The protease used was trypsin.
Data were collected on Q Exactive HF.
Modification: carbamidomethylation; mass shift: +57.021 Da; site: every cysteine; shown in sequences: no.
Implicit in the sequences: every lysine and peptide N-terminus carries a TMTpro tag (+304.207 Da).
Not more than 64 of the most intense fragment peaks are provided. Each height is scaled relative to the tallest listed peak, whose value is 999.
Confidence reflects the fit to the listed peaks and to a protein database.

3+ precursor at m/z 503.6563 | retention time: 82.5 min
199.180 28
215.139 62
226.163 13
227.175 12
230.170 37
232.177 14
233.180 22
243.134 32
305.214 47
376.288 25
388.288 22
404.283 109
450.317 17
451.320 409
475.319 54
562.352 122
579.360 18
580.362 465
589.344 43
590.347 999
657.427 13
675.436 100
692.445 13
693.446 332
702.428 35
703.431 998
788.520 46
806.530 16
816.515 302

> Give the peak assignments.
ion	m/z
y1 +K	451.320
y1++	226.163
y2 +E	580.362
y3 +L	693.446
y4 +I	806.530
b1 +V	404.283
b2 +A	475.319
b3 +D	590.347
b4 +L	703.431
b5 +I	816.515
y3-H2O	675.436
y4-H2O	788.520
a1	376.288
a3	562.352
LI-CO internal	199.180
LE-CO internal	215.139
LI internal	227.175
LE internal	243.134
intact tag	305.214

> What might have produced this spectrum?
VADLILEK, 99%

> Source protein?
Syndetin (Vps50, F1LSG8), residues 104 to 111 (shared; other genes: 1).